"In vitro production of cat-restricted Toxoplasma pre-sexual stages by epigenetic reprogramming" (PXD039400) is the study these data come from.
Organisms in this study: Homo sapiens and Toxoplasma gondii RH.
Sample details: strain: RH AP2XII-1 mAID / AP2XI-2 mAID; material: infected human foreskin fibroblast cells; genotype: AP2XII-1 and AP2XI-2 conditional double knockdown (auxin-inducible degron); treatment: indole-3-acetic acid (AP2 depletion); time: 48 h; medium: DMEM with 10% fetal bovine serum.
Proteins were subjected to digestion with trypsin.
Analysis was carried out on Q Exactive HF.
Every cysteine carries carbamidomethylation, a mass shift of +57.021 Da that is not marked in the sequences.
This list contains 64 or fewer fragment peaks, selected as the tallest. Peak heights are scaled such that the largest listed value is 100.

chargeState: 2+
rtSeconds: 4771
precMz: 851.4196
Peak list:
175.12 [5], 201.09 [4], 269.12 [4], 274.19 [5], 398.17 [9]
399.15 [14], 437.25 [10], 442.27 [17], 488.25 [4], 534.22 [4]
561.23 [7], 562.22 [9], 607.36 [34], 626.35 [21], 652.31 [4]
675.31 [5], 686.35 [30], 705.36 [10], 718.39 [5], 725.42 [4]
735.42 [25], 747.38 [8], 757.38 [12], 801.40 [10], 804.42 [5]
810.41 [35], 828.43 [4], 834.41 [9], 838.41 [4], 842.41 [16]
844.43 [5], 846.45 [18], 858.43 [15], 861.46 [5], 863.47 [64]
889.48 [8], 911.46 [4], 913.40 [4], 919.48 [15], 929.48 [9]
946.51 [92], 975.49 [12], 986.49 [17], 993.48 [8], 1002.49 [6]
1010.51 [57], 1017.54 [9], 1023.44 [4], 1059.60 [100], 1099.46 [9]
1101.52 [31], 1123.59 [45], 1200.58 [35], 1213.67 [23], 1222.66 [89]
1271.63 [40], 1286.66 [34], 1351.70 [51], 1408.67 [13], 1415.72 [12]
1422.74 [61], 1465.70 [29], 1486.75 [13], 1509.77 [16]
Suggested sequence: QSAEYLM[Oxidation]QQGLYVR - 0.99
Modified residues: oxidation on M7
Chemical formula: C74H116N20O24S
Calculated monoisotopic mass: 1700.8192 Da
Precursor error: +3.2 ppm
Intensity explained: 62%
Backbone bonds with an ion: 10 of 13
Protein match: Nuclear transport factor 2 (Ntf2) domain-containing protein (BN1205_103690, B9PP21)
Location: 638-651
Taxon: Toxoplasma gondii
Order taken from the database: Q1-S2, A3-E4, G10-L11
Matched peaks:
  1059.60 y9-CH4SO
  946.51 y8-CH4SO
  1222.66 y10-CH4SO
  863.47 y7
  1422.74 y12-CH4SO
  1010.51 y8
  1351.70 y11-CH4SO
  1123.59 y9
  607.36 y5
  1286.66 y10
  735.42 y6
  846.45 y7-NH3
  842.41 p-H2O^2
  1509.77 y13-CH4SO
  399.15 b4-NH3
  1486.75 y12
  437.25 y3
  562.22 b5-NH3
  398.17 b4-H2O
  993.48 y8-NH3
  561.23 b5-H2O
  718.39 y6-NH3
  175.12 y1
  675.31 b6-NH3
  274.19 y2
  269.12 b3-H2O